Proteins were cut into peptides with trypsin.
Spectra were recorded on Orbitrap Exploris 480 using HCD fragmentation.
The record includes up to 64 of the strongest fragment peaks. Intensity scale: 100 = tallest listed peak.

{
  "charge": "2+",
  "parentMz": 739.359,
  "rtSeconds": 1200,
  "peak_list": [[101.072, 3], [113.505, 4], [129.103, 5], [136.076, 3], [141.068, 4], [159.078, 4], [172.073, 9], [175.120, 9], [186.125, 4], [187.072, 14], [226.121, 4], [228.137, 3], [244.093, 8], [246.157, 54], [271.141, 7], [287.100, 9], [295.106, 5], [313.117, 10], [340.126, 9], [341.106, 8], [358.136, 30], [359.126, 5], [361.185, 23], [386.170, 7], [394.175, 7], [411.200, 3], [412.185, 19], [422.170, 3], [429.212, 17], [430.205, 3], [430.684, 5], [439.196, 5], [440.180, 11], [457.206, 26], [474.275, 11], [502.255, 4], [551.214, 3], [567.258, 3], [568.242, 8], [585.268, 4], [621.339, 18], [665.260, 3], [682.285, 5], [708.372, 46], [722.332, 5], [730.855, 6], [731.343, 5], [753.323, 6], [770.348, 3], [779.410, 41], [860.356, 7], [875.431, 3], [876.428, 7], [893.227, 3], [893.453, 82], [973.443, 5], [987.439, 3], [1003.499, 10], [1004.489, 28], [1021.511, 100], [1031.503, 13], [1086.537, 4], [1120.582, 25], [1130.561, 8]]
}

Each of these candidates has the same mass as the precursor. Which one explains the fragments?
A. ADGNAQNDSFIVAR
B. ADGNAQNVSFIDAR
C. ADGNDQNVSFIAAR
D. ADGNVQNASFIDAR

D
In terms of matched b and y ions, the counts are 6 for A, 11 for B, 6 for C and 16 for D.

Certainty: very high, 99%
Explained peaks: y9+ (1021.511) | y8+ (893.453) | y2+ (246.157) | y6+ (708.372) | y7+ (779.410) | b4+ (358.136) | y9-NH3+ (1004.489) | b5+ (457.206) | y10+ (1120.582) | y3+ (361.185) | y5+ (621.339) | a5+ (429.212) | b2+ (187.072) | b5-NH3+ (440.180) | y4+ (474.275) | y9-H2O+ (1003.499) | y1+ (175.120) | internal DGN (287.100) | b4-H2O+ (340.126) | internal GN (172.073) | b3+ (244.093) | b6-NH3+ (568.242) | internal GNV (271.141) | internal DGNV (386.170) | y8-NH3+ (876.428) | b8-NH3+ (753.323) | b7-NH3+ (682.285) | b5-H2O+ (439.196) | a2+ (159.078) | y9-H2O++ (502.255) | b6+ (585.268) | b6-H2O+ (567.258) | b8+ (770.348) | internal VQ (228.137) | imm(Q) (101.072)